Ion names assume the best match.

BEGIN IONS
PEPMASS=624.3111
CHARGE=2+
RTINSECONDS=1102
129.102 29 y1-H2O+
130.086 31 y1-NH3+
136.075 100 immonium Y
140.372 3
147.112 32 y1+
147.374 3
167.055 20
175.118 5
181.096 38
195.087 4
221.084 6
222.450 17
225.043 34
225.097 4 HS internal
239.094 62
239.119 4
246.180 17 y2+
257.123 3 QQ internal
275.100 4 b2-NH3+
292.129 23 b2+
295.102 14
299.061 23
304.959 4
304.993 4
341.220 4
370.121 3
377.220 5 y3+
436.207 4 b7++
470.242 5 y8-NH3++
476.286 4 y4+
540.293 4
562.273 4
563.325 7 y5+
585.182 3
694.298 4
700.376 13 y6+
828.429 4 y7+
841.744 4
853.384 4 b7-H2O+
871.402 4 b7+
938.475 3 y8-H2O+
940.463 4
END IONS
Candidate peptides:
- YQQQHSVMVK (confidence 0.99)
Calculated mass: 1246.6128 Da
Precursor error: -4.2 ppm
Intensity explained: 52%
Bond coverage: 8 of 9
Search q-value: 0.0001
From protein: Peroxisomal biogenesis factor 19 (Pex19, Q8VCI5)
Protein positions: 218-227
Protein's organism: Mus musculus
Neutral mass: 1246.608 Da
Order taken from the database: Y1-Q2

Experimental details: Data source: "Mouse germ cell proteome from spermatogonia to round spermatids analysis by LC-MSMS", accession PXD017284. Organism: Mus musculus. Recorded for this sample: material: male germ cells; fraction: fraction 3. Digestion protease: trypsin. Note that the data were acquired on Q Exactive HF with HCD fragmentation.